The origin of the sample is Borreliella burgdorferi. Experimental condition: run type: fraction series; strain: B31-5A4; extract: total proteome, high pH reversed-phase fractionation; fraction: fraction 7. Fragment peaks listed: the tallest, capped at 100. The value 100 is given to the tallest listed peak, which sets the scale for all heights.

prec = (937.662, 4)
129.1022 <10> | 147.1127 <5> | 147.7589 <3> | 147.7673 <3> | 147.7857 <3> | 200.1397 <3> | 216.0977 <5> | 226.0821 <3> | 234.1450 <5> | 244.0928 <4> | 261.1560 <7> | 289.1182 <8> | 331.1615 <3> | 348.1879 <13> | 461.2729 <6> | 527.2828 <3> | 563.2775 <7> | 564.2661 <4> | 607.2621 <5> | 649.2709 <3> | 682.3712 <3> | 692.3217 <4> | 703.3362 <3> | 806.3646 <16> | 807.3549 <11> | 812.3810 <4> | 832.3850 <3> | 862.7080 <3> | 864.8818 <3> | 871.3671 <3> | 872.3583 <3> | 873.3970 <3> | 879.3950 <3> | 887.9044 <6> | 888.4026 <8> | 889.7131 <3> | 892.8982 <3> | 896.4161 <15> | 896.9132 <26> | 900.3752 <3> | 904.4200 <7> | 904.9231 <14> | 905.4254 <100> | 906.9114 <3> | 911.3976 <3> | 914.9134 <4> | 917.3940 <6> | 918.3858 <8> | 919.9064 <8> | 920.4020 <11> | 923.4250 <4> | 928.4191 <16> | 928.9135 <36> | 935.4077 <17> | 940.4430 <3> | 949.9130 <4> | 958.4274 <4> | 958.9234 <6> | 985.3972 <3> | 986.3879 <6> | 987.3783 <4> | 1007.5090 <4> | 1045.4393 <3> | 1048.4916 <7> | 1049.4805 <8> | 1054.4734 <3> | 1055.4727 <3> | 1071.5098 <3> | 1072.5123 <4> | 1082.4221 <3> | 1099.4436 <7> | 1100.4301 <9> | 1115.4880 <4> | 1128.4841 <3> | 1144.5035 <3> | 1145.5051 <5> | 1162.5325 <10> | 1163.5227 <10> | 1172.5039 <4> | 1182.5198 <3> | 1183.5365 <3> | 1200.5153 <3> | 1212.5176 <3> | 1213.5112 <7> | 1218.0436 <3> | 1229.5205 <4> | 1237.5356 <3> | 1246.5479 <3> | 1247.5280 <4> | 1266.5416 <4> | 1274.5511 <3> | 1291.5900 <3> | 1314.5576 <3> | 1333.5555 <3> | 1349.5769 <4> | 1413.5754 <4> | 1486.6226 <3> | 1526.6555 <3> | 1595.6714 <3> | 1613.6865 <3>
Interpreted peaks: y1 +K 147.1127, y2 +S 234.1450, y3 +N 348.1879, y5 +SQ 563.2775, y6 +E 692.3217, y7 +N 806.3646, y8 +E 935.4077, y9 +L 1048.4916, y10 +N 1162.5325, b2 +NT 216.0977, b9 986.3879, b10 +N 1100.4301, b11 +L 1213.5112, b11++ 607.2621, b12 +T 1314.5576, b14 +GN(+0.98) 1486.6226, b18++ 958.9234, b21++ +PSE 1115.4880, b22++ +N 1172.5039, b23++ +N 1229.5205, b24+++ +Q 862.7080, y1-H2O 129.1022, y3-NH3 331.1615, y8-H2O 917.3940, y8-NH3 918.3858, y10-NH3 1145.5051, b10-H2O 1082.4221, b12-NH3++ 649.2709, b17-H2O++ 892.8982, b18-H2O++ 949.9130, y7 13C 807.3549, b9 13C 987.3783, y9 13C 1049.4805, y10 13C 1163.5227
Peptide call: NTSN(+0.98)HTNSENLTGN(+0.98)STKNPSENNQNLENESQNSK
Confidence: 0.15
Could also be: NTSNHTNSEN(+0.98)LTGN(+0.98)STKNPSENNQNLENESQNSK (prob. 0.15); NTSNHTN(+0.98)SENLTGN(+0.98)STKNPSENNQNLENESQNSK (prob. 0.15); NTSN(+0.98)HTNSENLTGNSTKN(+0.98)PSENNQNLENESQNSK (prob. 0.10)
The doubt is over which residue is modified.